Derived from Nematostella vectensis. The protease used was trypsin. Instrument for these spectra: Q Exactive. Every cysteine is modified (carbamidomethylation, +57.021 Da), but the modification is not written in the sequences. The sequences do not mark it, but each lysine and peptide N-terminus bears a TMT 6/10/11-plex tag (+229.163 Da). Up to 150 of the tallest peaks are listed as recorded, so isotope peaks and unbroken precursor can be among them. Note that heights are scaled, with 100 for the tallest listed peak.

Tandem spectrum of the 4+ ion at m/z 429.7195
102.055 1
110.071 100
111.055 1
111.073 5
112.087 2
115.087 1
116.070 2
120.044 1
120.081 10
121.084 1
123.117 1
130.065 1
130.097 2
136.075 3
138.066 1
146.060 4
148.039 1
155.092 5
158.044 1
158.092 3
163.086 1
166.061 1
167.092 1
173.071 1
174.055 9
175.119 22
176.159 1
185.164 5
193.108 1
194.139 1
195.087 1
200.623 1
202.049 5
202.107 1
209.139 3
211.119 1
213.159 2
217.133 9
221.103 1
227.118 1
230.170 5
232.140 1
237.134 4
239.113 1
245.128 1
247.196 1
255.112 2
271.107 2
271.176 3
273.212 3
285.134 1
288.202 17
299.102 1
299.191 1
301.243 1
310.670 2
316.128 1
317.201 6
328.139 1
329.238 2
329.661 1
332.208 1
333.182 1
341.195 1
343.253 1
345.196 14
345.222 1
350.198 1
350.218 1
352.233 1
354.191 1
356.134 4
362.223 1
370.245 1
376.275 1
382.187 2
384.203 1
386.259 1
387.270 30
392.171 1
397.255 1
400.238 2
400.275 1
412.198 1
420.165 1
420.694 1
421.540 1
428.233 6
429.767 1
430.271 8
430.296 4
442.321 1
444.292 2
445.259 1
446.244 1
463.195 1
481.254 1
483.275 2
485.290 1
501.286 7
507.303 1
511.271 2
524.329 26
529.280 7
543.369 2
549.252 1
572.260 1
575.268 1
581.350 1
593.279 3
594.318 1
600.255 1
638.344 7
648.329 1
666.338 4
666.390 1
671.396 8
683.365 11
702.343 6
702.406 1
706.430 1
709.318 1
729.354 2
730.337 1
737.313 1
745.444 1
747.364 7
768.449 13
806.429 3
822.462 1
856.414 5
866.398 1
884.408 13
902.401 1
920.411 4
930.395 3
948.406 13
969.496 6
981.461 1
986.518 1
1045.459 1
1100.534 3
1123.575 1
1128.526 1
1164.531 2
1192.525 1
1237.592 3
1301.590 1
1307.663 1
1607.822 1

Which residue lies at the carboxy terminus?
Arginine, written R.

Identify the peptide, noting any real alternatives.
DM(ox)THW(diox)PFHVIR
Estimated confidence: fairly high

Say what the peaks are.
110.071 = Imm-H; 111.073 = Imm-H iso1; 112.087 = Imm-R-NH3; 120.081 = Imm-F; 121.084 = Imm-F iso1; 158.092 = y1-NH3; 175.119 = y1; 185.164 = int VI-CO; 194.139 = y3++; 209.139 = int HV-CO; 211.119 = int TH-CO; 213.159 = int VI; 217.133 = int PF-CO; 221.103 = int TH-H2O; 230.170 = whole tag; 237.134 = int HV; 239.113 = int TH; 245.128 = int PF; 271.176 = y2-NH3; 285.134 = int FH; 288.202 = y2; 316.128 = int W(diox)P; 317.201 = a1; 328.139 = int HW(diox)-CO; 345.196 = b1; 350.218 = int HVI; 356.134 = int HW(diox); 370.245 = y3-NH3; 382.187 = int PFH; 384.203 = int FHV; 387.270 = y3; 428.233 = b2-CH4SO; 463.195 = int W(diox)PF; 481.254 = int PFHV; 507.303 = y4-NH3; 524.329 = y4; 529.280 = b3-CH4SO; 575.268 = b3-H2O; 593.279 = b3; 600.255 = int HW(diox)PF; 666.338 = b4-CH4SO; 671.396 = y5; 702.343 = a4; 730.337 = b4; 768.449 = y6; 884.408 = b5-CH4SO; 920.411 = a5; 930.395 = b5-H2O; 948.406 = b5; 969.496 = y7-NH3; 981.461 = b6-CH4SO; 986.518 = y7; 1045.459 = b6; 1123.575 = y8; 1128.526 = b7-CH4SO; 1164.531 = a7; 1192.525 = b7; 1307.663 = y10-CH4SO

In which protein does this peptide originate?
Uncharacterized protein (NEMVEDRAFT_v1g189485, A7SG65), residues 86 to 96.